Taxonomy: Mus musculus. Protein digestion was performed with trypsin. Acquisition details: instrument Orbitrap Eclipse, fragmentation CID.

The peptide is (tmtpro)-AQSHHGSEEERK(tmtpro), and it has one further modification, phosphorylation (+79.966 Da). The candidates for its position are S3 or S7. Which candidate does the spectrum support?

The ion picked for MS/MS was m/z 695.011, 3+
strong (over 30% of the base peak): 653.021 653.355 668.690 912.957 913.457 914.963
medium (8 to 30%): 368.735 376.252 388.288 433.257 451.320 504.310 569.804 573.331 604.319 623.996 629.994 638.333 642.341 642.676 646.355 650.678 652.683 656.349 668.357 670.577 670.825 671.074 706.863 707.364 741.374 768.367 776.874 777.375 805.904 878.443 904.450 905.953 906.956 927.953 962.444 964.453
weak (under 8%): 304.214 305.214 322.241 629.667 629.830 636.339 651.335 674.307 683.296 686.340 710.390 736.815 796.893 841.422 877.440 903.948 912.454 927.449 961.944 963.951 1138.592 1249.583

Localization to S3 is in line with y7²⁺ at 569.804, y8²⁺ at 638.333 and y9²⁺ at 706.863; localization to S7 is not. Site = S3; peptide = (tmtpro)-AQS(ph)HHGSEEERK(tmtpro).

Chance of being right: 99%
Interpreted peaks: 304.214: y2²⁺, 305.214: intact tag, 368.735: y3²⁺, 376.252: b1, 433.257: y4²⁺, 451.320: y1, 504.310: b2, 569.804: y7²⁺, 573.331: b3-H3PO4, 638.333: y8²⁺, 706.863: y9²⁺, 707.364: y9²⁺ iso1, 710.390: b4-H3PO4, 741.374: y10-H3PO4²⁺, 1138.592: y7, 1249.583: b9-H3PO4